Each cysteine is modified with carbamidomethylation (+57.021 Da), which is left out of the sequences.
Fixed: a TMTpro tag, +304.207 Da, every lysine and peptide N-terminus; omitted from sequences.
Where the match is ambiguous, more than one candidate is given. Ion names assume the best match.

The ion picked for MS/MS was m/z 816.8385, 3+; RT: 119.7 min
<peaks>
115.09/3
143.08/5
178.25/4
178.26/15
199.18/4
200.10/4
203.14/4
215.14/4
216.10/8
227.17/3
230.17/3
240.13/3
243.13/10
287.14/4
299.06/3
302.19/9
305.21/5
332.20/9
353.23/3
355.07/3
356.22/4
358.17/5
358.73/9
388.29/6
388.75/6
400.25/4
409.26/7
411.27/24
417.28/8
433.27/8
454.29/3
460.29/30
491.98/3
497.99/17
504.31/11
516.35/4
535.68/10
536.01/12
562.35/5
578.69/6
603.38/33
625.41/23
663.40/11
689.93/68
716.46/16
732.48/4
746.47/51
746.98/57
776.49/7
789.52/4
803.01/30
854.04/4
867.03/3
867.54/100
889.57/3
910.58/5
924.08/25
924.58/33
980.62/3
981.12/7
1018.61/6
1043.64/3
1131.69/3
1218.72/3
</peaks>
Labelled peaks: 203.14 y2; 433.27 b1; 504.31 b2; 603.38 b3; 716.46 b4; 625.41 b6++; 689.93 b7++; 746.47 b8++; 803.01 b9++; 867.54 b10++; 924.08 b11++; 980.62 b12++; 1043.64 b14-H2O++; 115.09 int(AA-CO); 143.08 int(AA); 199.18 int(LI-CO); 200.10 int(GAA); 215.14 int(IT); 216.10 int(SGA); 227.17 int(LI); 243.13 int(EL); 287.14 int(SGAA); 356.22 int(ELI); 562.35 int(KE); 663.40 int(TKE); 776.49 int(ITKE); 305.21 whole tag; 746.98 b8++ isotope; 924.58 b11++ isotope; 981.12 b12++ isotope
Proposed sequence: QAVITKELIEIISGAAAL
Est. probability: 99%
Theoretical neutral mass: 2447.4860 Da
Precursor mass error: +3.1 ppm
Explained intensity: 70%
Bond coverage: 12 of 17
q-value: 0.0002
Stretches of unproven order: T5-K6, S13-A16, A17-L18

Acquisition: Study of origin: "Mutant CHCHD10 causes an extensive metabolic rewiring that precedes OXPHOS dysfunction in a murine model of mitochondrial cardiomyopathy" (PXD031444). In terms of species, the sample is from Mus musculus. Sample details: material: heart. The digesting enzyme was trypsin. Spectra were recorded on Orbitrap Fusion Lumos using HCD fragmentation.